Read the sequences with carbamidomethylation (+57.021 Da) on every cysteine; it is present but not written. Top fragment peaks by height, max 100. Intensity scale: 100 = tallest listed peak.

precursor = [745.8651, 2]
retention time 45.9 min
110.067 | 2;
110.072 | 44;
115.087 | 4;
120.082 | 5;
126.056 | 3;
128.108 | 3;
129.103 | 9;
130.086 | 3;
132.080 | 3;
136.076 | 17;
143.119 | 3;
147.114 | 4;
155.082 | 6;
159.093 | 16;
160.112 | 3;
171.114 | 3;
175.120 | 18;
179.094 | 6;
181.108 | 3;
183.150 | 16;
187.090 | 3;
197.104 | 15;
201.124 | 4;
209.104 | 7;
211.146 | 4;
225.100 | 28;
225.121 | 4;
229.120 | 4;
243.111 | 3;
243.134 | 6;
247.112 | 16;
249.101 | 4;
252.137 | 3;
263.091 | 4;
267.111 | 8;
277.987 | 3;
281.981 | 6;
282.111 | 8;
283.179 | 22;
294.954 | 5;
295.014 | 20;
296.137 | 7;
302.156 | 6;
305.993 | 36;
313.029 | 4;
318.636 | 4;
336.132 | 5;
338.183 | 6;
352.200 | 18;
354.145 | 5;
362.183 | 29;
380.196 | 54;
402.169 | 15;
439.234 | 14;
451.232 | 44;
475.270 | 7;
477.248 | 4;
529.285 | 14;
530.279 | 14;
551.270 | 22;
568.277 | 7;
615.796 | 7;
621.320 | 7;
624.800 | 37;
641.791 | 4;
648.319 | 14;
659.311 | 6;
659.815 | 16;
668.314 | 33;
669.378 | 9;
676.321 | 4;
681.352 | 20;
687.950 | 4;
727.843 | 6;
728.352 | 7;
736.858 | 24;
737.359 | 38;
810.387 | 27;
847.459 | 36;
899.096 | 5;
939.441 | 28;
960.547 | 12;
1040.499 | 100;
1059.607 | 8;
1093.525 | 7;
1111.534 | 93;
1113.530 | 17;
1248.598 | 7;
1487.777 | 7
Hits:
- [+42.0106]-ISHATEELETYR [high, 99%]
Chemical formula: C64H99N17O24
Precursor mass error: +7.2 ppm
Intensity explained: 62%
Backbone bonds with an ion: 11 of 11
Fragment assignments: {"1040.499": "y8", "1111.534": "y9", "380.196": "b3", "110.072": "immonium H", "451.232": "b4", "737.359": "precursor-NH3^2", "624.800": "y10^2", "668.314": "y11^2", "362.183": "b3-H2O", "939.441": "y7", "225.100": "internal-SH", "810.387": "y6", "736.858": "precursor-H2O^2", "681.352": "y5", "175.120": "y1", "352.200": "a3", "136.076": "immonium Y", "659.815": "y11-NH3^2", "197.104": "internal-SH-CO", "439.234": "y3", "568.277": "y4", "615.796": "y10-H2O^2", "209.104": "internal-HA", "296.137": "internal-SHA", "1248.598": "y10", "1093.525": "y9-H2O", "243.134": "b2", "338.183": "y2", "659.311": "y11-H2O^2", "225.121": "b2-H2O", "128.108": "a1", "181.108": "internal-HA-CO"}

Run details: Species sampled: Homo sapiens. The protease used was trypsin. MS/MS fragmentation: HCD.